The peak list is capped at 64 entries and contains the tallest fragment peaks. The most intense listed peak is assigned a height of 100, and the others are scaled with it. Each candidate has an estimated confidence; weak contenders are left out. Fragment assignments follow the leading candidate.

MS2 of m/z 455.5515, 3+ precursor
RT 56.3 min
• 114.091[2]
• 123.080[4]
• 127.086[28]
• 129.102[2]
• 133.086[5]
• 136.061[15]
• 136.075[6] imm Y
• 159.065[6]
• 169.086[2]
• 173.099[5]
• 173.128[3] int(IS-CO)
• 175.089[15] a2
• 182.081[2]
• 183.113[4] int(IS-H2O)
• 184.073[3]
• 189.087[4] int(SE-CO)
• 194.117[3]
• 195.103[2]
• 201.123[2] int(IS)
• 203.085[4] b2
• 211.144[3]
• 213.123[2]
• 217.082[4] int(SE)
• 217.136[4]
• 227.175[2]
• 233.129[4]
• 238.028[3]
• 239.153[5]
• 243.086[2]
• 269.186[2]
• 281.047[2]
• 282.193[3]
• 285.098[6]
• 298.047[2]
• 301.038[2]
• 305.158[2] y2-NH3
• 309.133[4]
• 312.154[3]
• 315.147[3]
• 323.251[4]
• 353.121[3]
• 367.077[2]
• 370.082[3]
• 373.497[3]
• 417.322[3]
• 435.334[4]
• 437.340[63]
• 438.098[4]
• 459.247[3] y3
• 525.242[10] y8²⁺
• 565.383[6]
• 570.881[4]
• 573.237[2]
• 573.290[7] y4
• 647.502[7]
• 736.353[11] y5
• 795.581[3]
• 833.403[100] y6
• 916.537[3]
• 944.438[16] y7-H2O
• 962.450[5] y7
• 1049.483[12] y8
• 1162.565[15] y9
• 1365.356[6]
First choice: AMISEPYNHRF
Confidence: firm
Modified residues: none; Calculated monoisotopic mass: 1363.6343 Da; Precursor mass error: -1.2 ppm; Bond coverage: 7 of 10; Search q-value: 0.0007; Protein match: Epithelial splicing regulatory protein 1 (ESRP1, Q6NXG1); Observed mass: 1363.633 Da; Order not fixed by the main ion series: A1-M2, H9-F11

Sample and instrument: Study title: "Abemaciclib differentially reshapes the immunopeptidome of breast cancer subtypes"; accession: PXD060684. The sample was sourced from Homo sapiens. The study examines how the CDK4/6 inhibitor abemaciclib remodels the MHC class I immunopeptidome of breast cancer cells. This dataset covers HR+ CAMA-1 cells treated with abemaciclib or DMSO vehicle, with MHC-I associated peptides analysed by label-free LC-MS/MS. The sample: strain: CAMA-1; material: cell line; health: breast adenocarcinoma (HR+); treatment: vehicle (DMSO). Note that the peptides were measured with no protease digestion. Instrument of acquisition: LTQ FT.